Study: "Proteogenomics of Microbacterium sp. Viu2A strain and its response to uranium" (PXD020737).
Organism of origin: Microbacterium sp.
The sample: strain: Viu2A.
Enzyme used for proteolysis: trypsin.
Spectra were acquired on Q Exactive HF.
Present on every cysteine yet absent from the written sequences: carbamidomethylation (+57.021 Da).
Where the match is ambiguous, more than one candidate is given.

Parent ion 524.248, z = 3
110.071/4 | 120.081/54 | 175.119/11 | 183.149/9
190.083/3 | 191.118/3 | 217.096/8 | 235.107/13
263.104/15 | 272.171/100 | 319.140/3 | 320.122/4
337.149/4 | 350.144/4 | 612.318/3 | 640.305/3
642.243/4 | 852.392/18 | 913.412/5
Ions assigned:
* 110.071 = immonium H
* 120.081 = immonium F
* 175.119 = y1
* 235.107 = a2
* 263.104 = b2
* 272.171 = y2
* 320.122 = b3
* 350.144 = internal HPD
* 640.305 = b6-18
* 913.412 = y7
Putative peptide: FDGQPLYEHPDPR [90%]
Mods: none | Formula: C71H99N19O22 | Matched intensity: 80% | Cleavages seen: 5 of 12 | Source protein: 1,4-alpha-glucan branching protein GlgB (glgB, A0ACD4B1G8) | Order taken from the database: F1-D2, Q4-L6, Y7-D11